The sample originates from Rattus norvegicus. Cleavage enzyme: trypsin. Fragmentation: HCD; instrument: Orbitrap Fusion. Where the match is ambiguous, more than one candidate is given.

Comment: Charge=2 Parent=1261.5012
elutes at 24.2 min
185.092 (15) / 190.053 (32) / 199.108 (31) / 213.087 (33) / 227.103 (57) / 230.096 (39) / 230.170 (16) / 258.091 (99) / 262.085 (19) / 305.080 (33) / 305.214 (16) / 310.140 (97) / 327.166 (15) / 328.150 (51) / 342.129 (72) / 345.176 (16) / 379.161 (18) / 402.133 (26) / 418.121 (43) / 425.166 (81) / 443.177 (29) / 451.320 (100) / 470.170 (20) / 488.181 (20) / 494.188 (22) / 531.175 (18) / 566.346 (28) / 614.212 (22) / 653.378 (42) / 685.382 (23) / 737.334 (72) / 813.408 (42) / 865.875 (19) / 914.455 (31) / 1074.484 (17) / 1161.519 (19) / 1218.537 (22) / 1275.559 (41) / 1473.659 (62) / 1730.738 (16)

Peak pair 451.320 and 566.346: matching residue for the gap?
The interval measures 115.026 and matches aspartate (D), residue mass 115.027.

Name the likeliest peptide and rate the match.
{"[Acetyl]-M[Oxidation]DPETC[Carbamidomethyl]PC[Carbamidomethyl]PTGGSC[Carbamidomethyl]TC[Carbamidomethyl]SDK[TMTpro]": "99%"}

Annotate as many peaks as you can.
185.092 [int(DP-CO)] | 190.053 [b1] | 199.108 [int(PT)] | 213.087 [int(DP)] | 227.103 [int(PE)] | 230.096 [int(C[Carbamidomethyl]P-CO)] | 258.091 [int(C[Carbamidomethyl]P)] | 262.085 [int(TC[Carbamidomethyl])] | 305.080 [b2] | 305.214 [cleaved tag] | 310.140 [int(PET-H2O)] | 328.150 [int(PET)] | 342.129 [int(DPE)] | 402.133 [b3] | 418.121 [int(C[Carbamidomethyl]PC[Carbamidomethyl])] | 443.177 [int(DPET)] | 451.320 [y1] | 488.181 [int(PETC[Carbamidomethyl])] | 531.175 [b4] | 566.346 [y2] | 614.212 [b5-H2O] | 653.378 [y3] | 737.334 [y11^2+] | 813.408 [y4] | 865.875 [y13^2+] | 914.455 [y5] | 1074.484 [y6] | 1161.519 [y7] | 1218.537 [y8] | 1275.559 [y9] | 1473.659 [y11] | 1730.738 [y13]

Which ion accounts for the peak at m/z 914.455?
That peak, m/z 914.455, is y5: the last 5 residues (TCSDK), charge 1+.

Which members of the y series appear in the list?
y1, y2, y3, y4, y5, y6, y7, y8, y9, y11 and y13.